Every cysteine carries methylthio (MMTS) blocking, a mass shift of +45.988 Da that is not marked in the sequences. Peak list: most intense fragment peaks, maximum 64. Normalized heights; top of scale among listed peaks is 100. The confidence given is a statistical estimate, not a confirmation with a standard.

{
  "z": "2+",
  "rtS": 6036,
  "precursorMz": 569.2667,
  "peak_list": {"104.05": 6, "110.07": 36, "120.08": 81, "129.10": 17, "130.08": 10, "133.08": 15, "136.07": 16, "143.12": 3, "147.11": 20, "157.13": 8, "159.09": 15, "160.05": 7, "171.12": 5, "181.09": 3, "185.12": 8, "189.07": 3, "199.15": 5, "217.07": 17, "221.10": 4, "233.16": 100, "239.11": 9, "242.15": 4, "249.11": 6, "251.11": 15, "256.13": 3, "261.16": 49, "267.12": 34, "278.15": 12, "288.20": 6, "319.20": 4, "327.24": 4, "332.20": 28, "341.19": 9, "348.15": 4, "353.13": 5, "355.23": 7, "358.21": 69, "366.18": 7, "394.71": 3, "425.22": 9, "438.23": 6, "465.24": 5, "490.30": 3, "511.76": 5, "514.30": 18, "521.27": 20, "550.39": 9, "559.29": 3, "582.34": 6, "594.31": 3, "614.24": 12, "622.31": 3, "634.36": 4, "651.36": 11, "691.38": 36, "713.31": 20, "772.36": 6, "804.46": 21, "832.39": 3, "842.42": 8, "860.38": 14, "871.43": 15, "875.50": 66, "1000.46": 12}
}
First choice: HEVVCVFMK, probability 99%
Molecular formula: C50H80N12O12S3; Calculated mass: 1136.5181 Da; Error: +0.7 ppm; Cleavages seen: 8 of 8; Species: Heligmosomoides polygyrus
Annotation: Imm-M (104.05); Imm-H (110.07); Imm-F (120.08); y1 (147.11); a2 (239.11); y2 (278.15); b3 (366.18); y3 (425.22); b4 (465.24); b5 (614.24); b6 (713.31); y6 (772.36); a7 (832.39); b7 (860.38); y7 (871.43); y8 (1000.46)
Another precursor seems to contribute: FIALGIYPNK (2+, m/z 568.33): b2 (261.16); b3 (332.20); y3 (358.21); y4 (521.27); y5 (634.36); y6 (691.38); y7 (804.46); b8 (875.50)

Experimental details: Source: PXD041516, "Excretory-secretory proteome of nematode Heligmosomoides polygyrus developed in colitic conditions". Derived from Heligmosomoides polygyrus bakeri. Conditions of this sample: material: excretory-secretory products; time: L4 stage (6 days post infection). Cleavage enzyme: trypsin. Mass spectrometer used: LTQ Orbitrap Elite.